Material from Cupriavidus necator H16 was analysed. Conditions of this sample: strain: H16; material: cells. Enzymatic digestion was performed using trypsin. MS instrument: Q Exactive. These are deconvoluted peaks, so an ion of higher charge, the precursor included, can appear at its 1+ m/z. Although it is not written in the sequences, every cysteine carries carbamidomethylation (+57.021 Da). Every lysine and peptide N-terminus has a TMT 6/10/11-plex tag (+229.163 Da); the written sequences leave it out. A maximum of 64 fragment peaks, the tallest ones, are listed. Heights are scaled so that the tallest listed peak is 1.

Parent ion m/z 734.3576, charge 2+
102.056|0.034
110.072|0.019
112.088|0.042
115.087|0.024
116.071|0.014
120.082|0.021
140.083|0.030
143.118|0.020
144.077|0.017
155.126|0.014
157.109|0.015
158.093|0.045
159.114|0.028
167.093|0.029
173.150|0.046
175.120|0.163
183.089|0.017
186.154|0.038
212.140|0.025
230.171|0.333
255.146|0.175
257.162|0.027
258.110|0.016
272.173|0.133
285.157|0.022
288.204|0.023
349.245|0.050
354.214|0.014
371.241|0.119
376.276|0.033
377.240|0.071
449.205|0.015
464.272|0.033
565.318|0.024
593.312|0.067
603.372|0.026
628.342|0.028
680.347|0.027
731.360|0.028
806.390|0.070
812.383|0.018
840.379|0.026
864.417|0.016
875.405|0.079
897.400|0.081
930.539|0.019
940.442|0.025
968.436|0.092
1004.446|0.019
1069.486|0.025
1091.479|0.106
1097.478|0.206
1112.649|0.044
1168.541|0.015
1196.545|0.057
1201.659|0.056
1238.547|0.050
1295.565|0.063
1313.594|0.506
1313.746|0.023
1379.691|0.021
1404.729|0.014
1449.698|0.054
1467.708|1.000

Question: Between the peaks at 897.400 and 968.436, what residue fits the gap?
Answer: For a gap of 71.036, the match is alanine (A), with residue mass 71.037.

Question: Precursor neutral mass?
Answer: (m/z − 1.00728) × 2 = 1466.701 Da.

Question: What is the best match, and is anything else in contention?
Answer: FSESCGAEVPR
Confidence: 0.99

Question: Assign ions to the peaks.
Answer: 175.120: y1, 272.173: y2, 371.241: y3, 628.342: y6, 875.405: y8, 1004.446: y9, 1091.479: y10, 377.240: b1, 464.272: b2, 593.312: b3, 680.347: b4, 840.379: b5, 897.400: b6, 968.436: b7, 1097.478: b8, 1196.545: b9, 157.109: y1-18, 158.093: y1-17, 255.146: y2-17, 354.214: y3-17, 349.245: a1, 565.318: a3, 812.383: a5, 940.442: a7, 1069.486: a8, 1467.708: parent, 258.110: internal-GAE, 102.056: E immonium, 112.088: R-17 immonium, 120.082: F immonium, 230.171: intact tag

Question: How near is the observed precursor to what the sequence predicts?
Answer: Error -1.4 ppm vs. calculated m/z 734.3586.

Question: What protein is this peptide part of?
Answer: Methylenetetrahydrofolate reductase (metF, Q0KF23), residues 207 to 217.

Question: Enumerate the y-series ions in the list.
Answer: y1, y2, y3, y6, y8, y9 and y10.

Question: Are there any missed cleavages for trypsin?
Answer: No missed sites.